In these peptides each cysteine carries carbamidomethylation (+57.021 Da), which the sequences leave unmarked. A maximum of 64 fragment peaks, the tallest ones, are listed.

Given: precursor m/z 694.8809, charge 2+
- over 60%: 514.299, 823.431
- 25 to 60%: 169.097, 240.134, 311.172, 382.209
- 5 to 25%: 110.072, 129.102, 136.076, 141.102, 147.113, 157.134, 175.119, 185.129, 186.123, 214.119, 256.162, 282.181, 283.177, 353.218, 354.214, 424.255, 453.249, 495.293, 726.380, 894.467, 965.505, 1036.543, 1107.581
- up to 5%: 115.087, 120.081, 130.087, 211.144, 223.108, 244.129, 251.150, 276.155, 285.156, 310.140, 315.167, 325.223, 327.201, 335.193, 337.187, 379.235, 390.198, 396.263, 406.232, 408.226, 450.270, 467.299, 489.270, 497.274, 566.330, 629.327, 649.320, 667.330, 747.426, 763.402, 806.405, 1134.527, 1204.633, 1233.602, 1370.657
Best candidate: LAPAAAAPPDPLER, probability 99%
PTMs: none | Elemental formula: C62H101N17O19 | Precursor error: +0.9 ppm | Explained intensity: 79% | Bond coverage: 10 of 13 | Observed mass: 1387.747 Da
Peak identities: y1 at 175.119, y4 at 514.299, y5 at 629.327, y6 at 726.380, y7 at 823.431, y8 at 894.467, y9 at 965.505, y10 at 1036.543, y11 at 1107.581, y12 at 1204.633, b2 at 185.129, b3 at 282.181, b4 at 353.218, b5 at 424.255, b6 at 495.293, b7 at 566.330, y4-NH3 at 497.274, y7-NH3 at 806.405, a2 at 157.134, a4 at 325.223, a5 at 396.263, a6 at 467.299, internal-AP-CO at 141.102, internal-AP at 169.097, internal-PL at 211.144, internal-AAA at 214.119, internal-APA at 240.134, internal-AAAA at 285.156, internal-PPD at 310.140, internal-APAA at 311.172, internal-AAPP at 337.187, internal-PAAAA at 382.209, internal-PPDPLE at 649.320

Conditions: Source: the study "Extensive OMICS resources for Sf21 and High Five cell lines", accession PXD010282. Species in the dataset: Spodoptera frugiperda and Trichoplusia ni. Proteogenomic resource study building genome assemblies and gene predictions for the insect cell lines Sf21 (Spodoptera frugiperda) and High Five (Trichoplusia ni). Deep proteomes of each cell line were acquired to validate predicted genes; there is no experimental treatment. Recorded for this sample: strain: Sf21; material: cells; extract: tryptic peptides, high pH reversed-phase prefractionated; method: MaxQuant Andromeda peak list, HCD FTMS. Digestion of the proteins employed trypsin. Charge deconvolution was applied to those fragments whose charge was readable.